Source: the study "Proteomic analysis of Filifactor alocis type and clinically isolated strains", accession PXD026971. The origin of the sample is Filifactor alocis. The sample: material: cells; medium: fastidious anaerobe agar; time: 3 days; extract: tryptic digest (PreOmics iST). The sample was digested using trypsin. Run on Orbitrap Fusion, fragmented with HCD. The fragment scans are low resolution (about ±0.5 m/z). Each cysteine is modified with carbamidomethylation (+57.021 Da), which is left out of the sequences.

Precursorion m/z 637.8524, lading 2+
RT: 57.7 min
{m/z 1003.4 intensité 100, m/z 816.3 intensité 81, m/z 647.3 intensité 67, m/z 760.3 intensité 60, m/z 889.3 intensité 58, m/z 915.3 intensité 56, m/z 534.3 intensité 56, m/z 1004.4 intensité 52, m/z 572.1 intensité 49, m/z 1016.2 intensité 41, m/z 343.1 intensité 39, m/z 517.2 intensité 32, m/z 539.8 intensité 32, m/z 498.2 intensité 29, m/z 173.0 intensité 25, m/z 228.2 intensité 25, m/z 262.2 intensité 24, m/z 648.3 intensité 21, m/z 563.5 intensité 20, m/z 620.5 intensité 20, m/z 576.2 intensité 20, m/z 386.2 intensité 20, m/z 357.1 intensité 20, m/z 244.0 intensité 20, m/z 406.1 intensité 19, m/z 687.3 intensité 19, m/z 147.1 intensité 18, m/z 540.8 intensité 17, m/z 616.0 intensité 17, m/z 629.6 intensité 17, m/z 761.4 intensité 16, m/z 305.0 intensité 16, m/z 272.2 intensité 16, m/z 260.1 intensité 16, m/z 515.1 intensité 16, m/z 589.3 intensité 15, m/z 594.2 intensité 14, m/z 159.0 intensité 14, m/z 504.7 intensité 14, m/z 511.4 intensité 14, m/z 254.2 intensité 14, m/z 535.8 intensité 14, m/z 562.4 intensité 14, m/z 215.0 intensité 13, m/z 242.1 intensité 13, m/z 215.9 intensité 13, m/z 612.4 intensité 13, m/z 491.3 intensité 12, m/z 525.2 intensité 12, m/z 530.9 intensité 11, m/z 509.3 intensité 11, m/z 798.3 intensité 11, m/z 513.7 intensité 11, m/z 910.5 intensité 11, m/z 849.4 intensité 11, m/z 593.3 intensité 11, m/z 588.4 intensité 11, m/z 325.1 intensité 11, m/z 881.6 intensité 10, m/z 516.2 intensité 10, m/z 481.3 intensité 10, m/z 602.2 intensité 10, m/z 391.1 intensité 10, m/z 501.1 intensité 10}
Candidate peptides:
1. TGINEIIQTGTK [almost certain]
Modifications: none
Chemical formula: C54H95N15O20
Error: +1.9 ppm
Explained intensity: 43%
Bonds covered: 9 of 11
Observed mass: 1273.690 Da
Residues the ladder does not order: T1-G2, G10-T11
Annotated peaks: y1 (147.1), y3 (305.0), y4 (406.1), y5 (534.3), y6 (647.3), y7 (760.3), y8 (889.3), y9 (1003.4), b2 (159.0), b3 (272.2), b4 (386.2), b5 (515.1), y5-NH3 (517.2), b3-H2O (254.2), b5-NH3 (498.2), a3 (244.0), y6 isotope (648.3), y7 isotope (761.4), y9 isotope (1004.4)